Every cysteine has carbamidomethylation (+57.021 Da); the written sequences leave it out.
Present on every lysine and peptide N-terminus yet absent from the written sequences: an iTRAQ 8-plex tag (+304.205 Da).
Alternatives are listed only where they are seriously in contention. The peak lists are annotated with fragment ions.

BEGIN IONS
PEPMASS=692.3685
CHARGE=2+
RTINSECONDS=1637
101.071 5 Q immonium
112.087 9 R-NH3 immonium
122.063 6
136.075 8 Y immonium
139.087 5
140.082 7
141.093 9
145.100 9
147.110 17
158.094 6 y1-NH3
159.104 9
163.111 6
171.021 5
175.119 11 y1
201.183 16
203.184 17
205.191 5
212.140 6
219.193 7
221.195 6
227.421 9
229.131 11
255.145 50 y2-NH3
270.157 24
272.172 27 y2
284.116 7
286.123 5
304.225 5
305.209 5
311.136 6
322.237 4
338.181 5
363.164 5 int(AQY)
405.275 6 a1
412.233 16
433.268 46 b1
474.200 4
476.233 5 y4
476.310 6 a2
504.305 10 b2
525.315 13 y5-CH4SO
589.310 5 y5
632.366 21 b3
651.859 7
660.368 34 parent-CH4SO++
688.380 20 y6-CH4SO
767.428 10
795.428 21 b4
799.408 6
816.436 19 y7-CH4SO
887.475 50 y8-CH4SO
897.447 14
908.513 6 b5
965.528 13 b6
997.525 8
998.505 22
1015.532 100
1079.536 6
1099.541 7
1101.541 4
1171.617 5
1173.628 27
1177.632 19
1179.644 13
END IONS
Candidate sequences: {"QAQYLGM[+15.9949]PR": "99%"}
Elemental formula: C53[13C]7H98N17[15N]O17S
Monoisotopic mass: 1382.7283 Da
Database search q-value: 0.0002
Order not shown by the fragments: none

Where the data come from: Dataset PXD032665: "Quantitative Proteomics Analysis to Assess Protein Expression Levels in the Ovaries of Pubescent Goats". Sample source (organism): Capra hircus. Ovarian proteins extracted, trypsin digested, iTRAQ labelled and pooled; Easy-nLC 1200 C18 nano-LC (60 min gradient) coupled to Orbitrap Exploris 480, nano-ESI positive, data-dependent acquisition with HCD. Proteins were proteolysed with trypsin.